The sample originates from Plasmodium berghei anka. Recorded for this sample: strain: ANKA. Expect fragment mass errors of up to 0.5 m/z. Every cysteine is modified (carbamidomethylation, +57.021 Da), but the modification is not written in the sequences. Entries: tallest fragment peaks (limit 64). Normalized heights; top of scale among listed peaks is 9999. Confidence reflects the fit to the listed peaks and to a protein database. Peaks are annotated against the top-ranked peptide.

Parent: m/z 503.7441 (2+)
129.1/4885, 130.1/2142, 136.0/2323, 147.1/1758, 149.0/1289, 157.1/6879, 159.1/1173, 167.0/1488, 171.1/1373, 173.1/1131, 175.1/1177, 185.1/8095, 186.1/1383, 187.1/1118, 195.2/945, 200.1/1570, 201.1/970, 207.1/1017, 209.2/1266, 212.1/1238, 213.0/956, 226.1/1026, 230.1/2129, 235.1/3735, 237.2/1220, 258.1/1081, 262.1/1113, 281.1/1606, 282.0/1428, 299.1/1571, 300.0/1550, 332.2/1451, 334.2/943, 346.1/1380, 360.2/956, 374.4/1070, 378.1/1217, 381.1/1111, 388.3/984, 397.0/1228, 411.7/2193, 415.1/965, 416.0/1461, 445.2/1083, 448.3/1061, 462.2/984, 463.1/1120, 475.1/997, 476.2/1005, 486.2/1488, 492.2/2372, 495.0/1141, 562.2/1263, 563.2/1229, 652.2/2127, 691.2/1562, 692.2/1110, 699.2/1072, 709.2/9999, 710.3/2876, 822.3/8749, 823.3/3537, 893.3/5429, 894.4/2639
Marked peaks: 147.1 -> y1 +K; 332.2 -> y3 +GQ; 492.2 -> y4 +C; 652.2 -> y5 +C; 709.2 -> y6 +G; 822.3 -> y7 +L; 411.7 -> y7++; 893.3 -> y8 +A; 185.1 -> b2 +IA; 129.1 -> y1-H2O; 258.1 -> y2-NH3; 475.1 -> y4-NH3; 167.0 -> b2-H2O; 157.1 -> a2; 495.0 -> precursor-H2O++; 710.3 -> y6 iso1; 823.3 -> y7 iso1; 894.4 -> y8 iso1
Candidates:
  IALGCCGQK, probability 0.99
Calculated monoisotopic mass: 1005.4736 Da; Intensity explained: 53%; Cleavages seen: 7 of 8; Measured neutral mass: 1005.474 Da